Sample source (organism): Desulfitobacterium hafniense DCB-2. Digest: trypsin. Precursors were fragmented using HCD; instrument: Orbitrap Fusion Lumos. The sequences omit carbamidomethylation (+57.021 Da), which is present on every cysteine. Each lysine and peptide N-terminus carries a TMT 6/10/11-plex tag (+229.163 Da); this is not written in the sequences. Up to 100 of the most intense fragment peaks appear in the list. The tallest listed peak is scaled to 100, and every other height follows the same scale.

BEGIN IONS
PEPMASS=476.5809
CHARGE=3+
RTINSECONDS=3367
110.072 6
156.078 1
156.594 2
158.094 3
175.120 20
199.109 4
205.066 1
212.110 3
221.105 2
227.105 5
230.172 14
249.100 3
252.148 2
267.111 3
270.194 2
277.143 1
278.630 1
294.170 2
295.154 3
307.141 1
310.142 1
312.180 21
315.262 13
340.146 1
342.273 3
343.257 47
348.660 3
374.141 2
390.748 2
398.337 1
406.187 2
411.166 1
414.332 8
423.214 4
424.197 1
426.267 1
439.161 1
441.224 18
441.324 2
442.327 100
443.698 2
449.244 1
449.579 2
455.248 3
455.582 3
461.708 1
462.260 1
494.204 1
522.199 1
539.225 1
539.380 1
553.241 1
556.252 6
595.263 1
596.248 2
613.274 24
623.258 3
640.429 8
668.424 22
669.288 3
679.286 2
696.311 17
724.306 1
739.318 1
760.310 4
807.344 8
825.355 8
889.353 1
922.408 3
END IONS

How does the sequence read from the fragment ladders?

Precursor: m/z 476.5809; charge: 3+; neutral mass: 1426.721 Da.

With water plus a proton (19.018) as the starting point, the y ladder from the C-terminus reads:
y1 175.120: +156.102 = R
y2 312.180: +137.060 = H
y3 441.224: +129.044 = E
y4 556.252: +115.028 = D
y5 613.274: +57.022 = G
y6 760.310: +147.036 = M(+15.99)
y7 889.353: +129.043 = E
The last y ion falls 538.38 short of MH+, which corresponds to unidentified residues

b ions, from the N-terminus, starting at a proton (1.007):
b1 343.257: +342.250 = L/I with the terminal +229.16
b2 442.327: +99.070 = V
b3 539.380: +97.053 = P
b4 668.424: +129.044 = E

The peptide comes out as IVPEM[Oxidation]GDEHR, calculated mass 1426.708 Da. The ladders do not distinguish L from I.

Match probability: 99%
Peaks accounted for: [(175.120, "y1"), (312.180, "y2"), (156.594, "y2(2+)"), (441.224, "y3"), (556.252, "y4"), (278.630, "y4(2+)"), (613.274, "y5"), (307.141, "y5(2+)"), (760.310, "y6"), (889.353, "y7"), (343.257, "b1"), (442.327, "b2"), (539.380, "b3"), (668.424, "b4"), (158.094, "y1-NH3"), (294.170, "y2-H2O"), (295.154, "y2-NH3"), (423.214, "y3-H2O"), (424.197, "y3-NH3"), (212.110, "y3-H2O(2+)"), (539.225, "y4-NH3"), (595.263, "y5-H2O"), (596.248, "y5-NH3"), (696.311, "y6-CH4SO"), (825.355, "y7-CH4SO"), (922.408, "y8-CH4SO"), (315.262, "a1"), (414.332, "a2"), (640.429, "a4"), (455.248, "p-CH4SO(3+)"), (199.109, "internal PE-CO"), (205.066, "internal M[Oxidation]G"), (227.105, "internal PE"), (249.100, "internal EH-H2O"), (267.111, "internal EH"), (374.141, "internal PEM[Oxidation]"), (439.161, "internal GDEH"), (110.072, "imm(H)"), (230.172, "tag ion"), (455.582, "p-CH4SO(3+) isotope")]